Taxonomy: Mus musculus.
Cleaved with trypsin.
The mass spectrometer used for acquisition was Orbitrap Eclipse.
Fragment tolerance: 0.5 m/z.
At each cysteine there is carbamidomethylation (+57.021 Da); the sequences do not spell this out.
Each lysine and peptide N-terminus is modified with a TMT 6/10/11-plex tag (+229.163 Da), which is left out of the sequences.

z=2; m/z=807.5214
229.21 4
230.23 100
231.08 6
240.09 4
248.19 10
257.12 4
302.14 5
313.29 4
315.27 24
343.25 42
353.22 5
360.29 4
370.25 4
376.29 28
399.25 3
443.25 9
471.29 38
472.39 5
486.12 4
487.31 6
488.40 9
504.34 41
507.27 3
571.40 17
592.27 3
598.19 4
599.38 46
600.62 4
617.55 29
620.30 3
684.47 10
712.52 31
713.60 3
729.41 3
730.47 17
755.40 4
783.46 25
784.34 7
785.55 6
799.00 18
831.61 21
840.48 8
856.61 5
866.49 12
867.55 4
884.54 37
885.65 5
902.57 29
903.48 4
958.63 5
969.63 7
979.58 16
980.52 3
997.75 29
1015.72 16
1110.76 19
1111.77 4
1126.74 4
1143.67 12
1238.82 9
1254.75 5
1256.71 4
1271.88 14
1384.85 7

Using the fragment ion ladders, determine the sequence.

The 2+ precursor at m/z 807.5214 corresponds to a neutral mass of 1613.028 Da.

y series | from C-terminus | start H2O + H+ (19.018):
y1 376.29: +357.27 = K(+229.16)
y2 504.34: +128.05 = Q
y3 617.55: +113.21 = L/I
y4 730.47: +112.92 = L/I
y5 831.61: +101.14 = T
y6 902.57: +70.96 = A
y7 1015.72: +113.15 = L/I
y8 1143.67: +127.95 = Q
y9 1271.88: +128.21 = Q
From: last y ion; to: whole peptide (MH+); difference: 342.16 = L/I with the terminal +229.16

b series from the N-terminal end, starting value H+ (1.007):
b1 343.25: +342.24 = L/I with the terminal +229.16
b2 471.29: +128.04 = Q
b3 599.38: +128.09 = Q
b5 783.46: +184.08 = a mass that would fit A + L/I, or P + S
b6 884.54: +101.08 = T
b8 1110.76: +226.22 = a mass that would fit E + P, or L/I + L/I
b9 1238.82: +128.06 = Q
(MH+ - H2O) less the final b ion: 357.20 = K(+229.16)

The matching peptide is LQQLATLIQK; 1613.028 Da is its calculated mass. The masses do not tell L from I, so that choice is not read from the ladders.

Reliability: 99%
Assigned peaks: 599.38 is b3, 343.25 is b1, 504.34 is y2, 471.29 is b2, 884.54 is b6, 712.52 is b4 or y4-H2O, 997.75 is b7 or y7-H2O, 902.57 is y6, 617.55 is y3, 376.29 is y1, 783.46 is b5, 315.27 is a1, 831.61 is y5, 1110.76 is b8, 730.47 is y4, 571.40 is a3, 1015.72 is y7, 979.58 is b7-H2O, 1271.88 is y9, 866.49 is b6-H2O, 1143.67 is y8, 684.47 is a4, 1238.82 is b9, 443.25 is a2, 969.63 is a7, 784.34 is b5 isotope, 487.31 is y2-NH3, 1254.75 is y9-NH3, 856.61 is a6, 472.39 is b2 isotope, 1111.77 is b8 isotope, 1126.74 is y8-NH3, 903.48 is y6 isotope